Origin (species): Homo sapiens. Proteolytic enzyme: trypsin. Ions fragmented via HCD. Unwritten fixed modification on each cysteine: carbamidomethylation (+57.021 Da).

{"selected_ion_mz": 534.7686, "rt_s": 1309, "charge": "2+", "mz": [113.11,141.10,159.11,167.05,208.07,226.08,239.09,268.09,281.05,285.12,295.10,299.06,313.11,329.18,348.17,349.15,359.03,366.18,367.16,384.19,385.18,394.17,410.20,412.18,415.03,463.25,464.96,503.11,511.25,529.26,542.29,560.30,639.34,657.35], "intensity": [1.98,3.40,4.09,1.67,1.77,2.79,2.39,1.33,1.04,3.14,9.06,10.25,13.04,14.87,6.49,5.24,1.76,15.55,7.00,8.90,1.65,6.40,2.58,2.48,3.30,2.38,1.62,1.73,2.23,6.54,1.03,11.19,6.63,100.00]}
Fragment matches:
y4: 463.25
y5: 560.30
y6: 657.35
y6^2+: 329.18
b2: 226.08
b3: 313.11
b4: 412.18
y5-H2O: 542.29
y6-H2O: 639.34
b2-H2O: 208.07
b3-H2O: 295.10
b4-H2O: 394.17
a3: 285.12
a4: 384.19
int PPSQ: 410.20
int PPSQT: 511.25
Top candidate: [-17.0265]-QNSVPPSQTK (confidence 99%)
Elemental formula: C45H73N13O17; Calculated monoisotopic mass: 1067.5247 Da; Share of listed intensity explained: 71%; Cleavages seen: 5 of 9; From protein: Protein LYRIC (MTDH, Q86UE4); Protein positions: 552-561; Taxon: Homo sapiens; Measured neutral mass: 1067.523 Da